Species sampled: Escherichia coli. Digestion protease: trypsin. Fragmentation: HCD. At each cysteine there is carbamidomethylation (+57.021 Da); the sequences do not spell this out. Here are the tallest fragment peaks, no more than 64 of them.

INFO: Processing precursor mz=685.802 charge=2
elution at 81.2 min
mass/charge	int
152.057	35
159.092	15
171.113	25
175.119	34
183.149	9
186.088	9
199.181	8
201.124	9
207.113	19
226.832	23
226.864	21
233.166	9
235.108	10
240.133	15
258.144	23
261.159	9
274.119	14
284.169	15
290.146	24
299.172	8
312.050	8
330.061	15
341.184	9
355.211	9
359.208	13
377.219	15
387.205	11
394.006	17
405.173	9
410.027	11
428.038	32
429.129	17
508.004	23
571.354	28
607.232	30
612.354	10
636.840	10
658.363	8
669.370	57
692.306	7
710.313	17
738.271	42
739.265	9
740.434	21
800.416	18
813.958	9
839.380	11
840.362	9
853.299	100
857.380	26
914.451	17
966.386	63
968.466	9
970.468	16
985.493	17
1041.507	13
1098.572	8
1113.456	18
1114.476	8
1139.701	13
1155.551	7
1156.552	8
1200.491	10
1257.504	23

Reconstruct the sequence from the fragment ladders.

For precursor m/z 685.802 and charge 2+: neutral mass 1369.589 Da.

Starting from water plus a proton (19.018), the y series reads from the C-terminus:
y1 175.119: +156.101 = R
y2 290.146: +115.027 = D
y3 405.173: +115.027 = D
y5 607.232: +202.059 = a gap, perhaps A + M, or D + S
y6 738.271: +131.039 = M
y7 853.299: +115.028 = D
y8 966.386: +113.087 = L/I
y9 1113.456: +147.070 = F
y10 1200.491: +87.035 = S
y11 1257.504: +57.013 = G
Intact peptide (MH+) less the final y ion: 113.09 = L/I

b series (read from the N-terminus; start 1.007, a proton):
b2 171.113: +170.106 = a gap, perhaps A + V, or G + L/I
b3 258.144: +87.031 = S

What the steps support is LGSFLDM[202.059 Da]DDR; they leave the rest open. L is written for L/I.

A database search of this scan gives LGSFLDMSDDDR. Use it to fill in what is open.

202.059: SD, 202.059 by calculation
The whole peptide comes to 1369.582 Da, against 1369.589 measured.

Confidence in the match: 99%
Fragment ions:
y1: 175.119
y2: 290.146
y3: 405.173
y5: 607.232
y6: 738.271
y7: 853.299
y8: 966.386
y9: 1113.456
y10: 1200.491
y11: 1257.504
b2: 171.113
b3: 258.144
b3-H2O: 240.133
b4-H2O: 387.205